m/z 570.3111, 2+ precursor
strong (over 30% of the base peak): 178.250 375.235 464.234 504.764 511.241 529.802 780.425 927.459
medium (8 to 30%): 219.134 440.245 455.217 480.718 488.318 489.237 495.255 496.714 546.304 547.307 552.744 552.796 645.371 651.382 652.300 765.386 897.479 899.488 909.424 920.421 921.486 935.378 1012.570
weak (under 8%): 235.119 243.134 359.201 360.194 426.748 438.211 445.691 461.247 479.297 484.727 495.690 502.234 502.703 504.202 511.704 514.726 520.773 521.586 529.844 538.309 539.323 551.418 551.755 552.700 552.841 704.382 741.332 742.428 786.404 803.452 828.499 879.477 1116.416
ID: VLM[Oxidation]EYIRSL
ID confidence: confident
Lower-ranked matches: none close
PTMs: oxidation on M3 | Error: +1.8 ppm | Intensity explained: 37% | Cleavages seen: 8 of 8 | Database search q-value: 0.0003 | Protein's organism: Homo sapiens | Measured neutral mass: 1138.608 Da | Residues whose order the peaks leave open: none
Identified fragments:
504.76 → b8^2
464.23 → y7^2
780.43 → y6
375.24 → y3
927.46 → y7
488.32 → y4
765.39 → b6
651.38 → y5
652.30 → b5
921.49 → b7
219.13 → y2
489.24 → b4
360.19 → b3
520.77 → y8^2
538.31 → parent-CH4SO^2
461.25 → b7^2

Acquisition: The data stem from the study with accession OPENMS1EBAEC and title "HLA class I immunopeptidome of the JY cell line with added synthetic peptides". The origin of the sample is Homo sapiens. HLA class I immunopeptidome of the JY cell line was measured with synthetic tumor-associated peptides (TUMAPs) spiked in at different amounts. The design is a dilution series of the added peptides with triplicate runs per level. Digestion protocol: none (no protease). Fragmentation | CID.